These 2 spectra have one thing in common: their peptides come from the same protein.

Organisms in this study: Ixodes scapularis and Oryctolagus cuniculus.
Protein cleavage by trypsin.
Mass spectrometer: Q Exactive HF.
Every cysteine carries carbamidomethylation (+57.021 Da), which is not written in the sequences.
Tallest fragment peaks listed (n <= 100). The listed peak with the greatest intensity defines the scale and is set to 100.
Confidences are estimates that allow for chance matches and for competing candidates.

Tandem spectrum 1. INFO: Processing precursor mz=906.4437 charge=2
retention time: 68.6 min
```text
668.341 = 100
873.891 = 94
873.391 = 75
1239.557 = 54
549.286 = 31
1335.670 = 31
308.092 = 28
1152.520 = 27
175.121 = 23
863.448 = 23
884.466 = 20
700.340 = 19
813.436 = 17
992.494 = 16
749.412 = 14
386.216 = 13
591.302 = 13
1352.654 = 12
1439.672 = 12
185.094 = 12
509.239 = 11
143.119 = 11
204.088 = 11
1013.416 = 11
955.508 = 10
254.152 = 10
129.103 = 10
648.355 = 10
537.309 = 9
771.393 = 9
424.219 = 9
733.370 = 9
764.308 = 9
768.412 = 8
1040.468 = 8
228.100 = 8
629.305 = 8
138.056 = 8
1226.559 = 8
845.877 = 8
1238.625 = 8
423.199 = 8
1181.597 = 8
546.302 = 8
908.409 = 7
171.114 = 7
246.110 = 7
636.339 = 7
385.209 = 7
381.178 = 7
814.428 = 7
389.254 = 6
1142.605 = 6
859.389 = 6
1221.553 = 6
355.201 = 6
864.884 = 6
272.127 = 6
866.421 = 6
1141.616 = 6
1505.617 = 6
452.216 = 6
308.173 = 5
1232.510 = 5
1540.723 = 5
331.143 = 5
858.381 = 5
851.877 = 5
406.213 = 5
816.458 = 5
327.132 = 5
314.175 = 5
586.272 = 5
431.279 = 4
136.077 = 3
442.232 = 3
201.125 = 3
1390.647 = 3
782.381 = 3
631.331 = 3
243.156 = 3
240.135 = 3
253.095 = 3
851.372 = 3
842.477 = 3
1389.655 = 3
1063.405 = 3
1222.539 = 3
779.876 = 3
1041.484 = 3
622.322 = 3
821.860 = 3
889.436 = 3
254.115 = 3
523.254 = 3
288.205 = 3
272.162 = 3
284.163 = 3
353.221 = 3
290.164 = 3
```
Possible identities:
  AVTTSLSCENTVCTLR, probability 99%
Peak annotations: 143.119 is a(2), 171.114 is b(2), 175.121 is y(1), 254.152 is b(3)-H2O, 272.162 is b(3), 288.205 is y(2), 355.201 is b(4)-H2O, 389.254 is y(3), 442.232 is b(5)-H2O, 549.286 is y(4), 631.331 is y(5)-NH3, 648.355 is y(5), 863.448 is y(7), 992.494 is y(8), 1152.520 is y(9), 1221.553 is y(10)-H2O, 1222.539 is y(10)-NH3, 1239.557 is y(10), 1439.672 is y(12), 1540.723 is y(13)

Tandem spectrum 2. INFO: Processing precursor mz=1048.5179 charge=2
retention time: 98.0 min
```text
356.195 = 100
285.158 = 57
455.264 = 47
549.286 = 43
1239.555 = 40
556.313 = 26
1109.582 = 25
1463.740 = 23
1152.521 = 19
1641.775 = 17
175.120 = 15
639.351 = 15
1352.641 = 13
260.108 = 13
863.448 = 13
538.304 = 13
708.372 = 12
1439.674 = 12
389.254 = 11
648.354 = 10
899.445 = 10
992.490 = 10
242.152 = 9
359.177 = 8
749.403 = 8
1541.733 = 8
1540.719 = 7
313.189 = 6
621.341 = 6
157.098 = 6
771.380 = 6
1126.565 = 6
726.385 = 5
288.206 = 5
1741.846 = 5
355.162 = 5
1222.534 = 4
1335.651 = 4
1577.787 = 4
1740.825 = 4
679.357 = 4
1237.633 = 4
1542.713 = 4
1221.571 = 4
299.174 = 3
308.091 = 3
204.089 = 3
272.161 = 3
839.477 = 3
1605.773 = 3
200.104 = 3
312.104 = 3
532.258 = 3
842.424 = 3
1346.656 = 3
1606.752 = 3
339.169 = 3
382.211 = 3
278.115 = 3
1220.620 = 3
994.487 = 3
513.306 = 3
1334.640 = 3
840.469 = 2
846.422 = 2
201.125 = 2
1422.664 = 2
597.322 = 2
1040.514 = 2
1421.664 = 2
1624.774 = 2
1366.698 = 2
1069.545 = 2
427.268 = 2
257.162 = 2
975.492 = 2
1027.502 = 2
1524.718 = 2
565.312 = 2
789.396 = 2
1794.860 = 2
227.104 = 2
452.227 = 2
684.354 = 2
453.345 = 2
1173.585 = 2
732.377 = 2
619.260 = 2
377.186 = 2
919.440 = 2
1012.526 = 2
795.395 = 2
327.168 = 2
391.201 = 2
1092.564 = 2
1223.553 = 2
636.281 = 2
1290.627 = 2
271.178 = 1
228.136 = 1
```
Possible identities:
  [+43.0058]-LQAVTTSLSCENTVCTLR, probability 90%
Peak annotations: 157.098 is b(1), 175.120 is y(1), 200.104 is int QA, 201.125 is int VT, 257.162 is a(2), 260.108 is int VC, 271.178 is y(2)-NH3, 272.161 is int AVT, 285.158 is b(2), 288.206 is y(2), 299.174 is int QAV, 339.169 is b(3)-NH3, 356.195 is b(3), 389.254 is y(3), 427.268 is a(4), 455.264 is b(4), 532.258 is y(4)-NH3, 538.304 is b(5)-H2O, 549.286 is y(4), 556.313 is b(5), 639.351 is b(6)-H2O, 648.354 is y(5), 726.385 is b(7)-H2O, 732.377 is y(6)-NH3, 749.403 is y(6), 839.477 is b(8)-H2O, 846.422 is y(7)-NH3, 863.448 is y(7), 992.490 is y(8), 1152.521 is y(9), 1222.534 is y(10)-NH3, 1239.555 is y(10), 1334.640 is y(11)-H2O, 1335.651 is y(11)-H2O isotope, 1352.641 is y(11), 1421.664 is y(12)-H2O, 1422.664 is y(12)-H2O isotope, 1439.674 is y(12), 1540.719 is y(13), 1541.733 is y(13) isotope, 1641.775 is y(14), 1740.825 is y(15), 1794.860 is y(16)-NH3

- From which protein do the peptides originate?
  Microplusin preprotein-like (Q4PMP5, Ixodes scapularis).

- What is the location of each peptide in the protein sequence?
  LQAVTTSLSCENTVCTLR (63-80), AVTTSLSCENTVCTLR (65-80).

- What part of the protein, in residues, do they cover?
  18 of 124 residues (15%).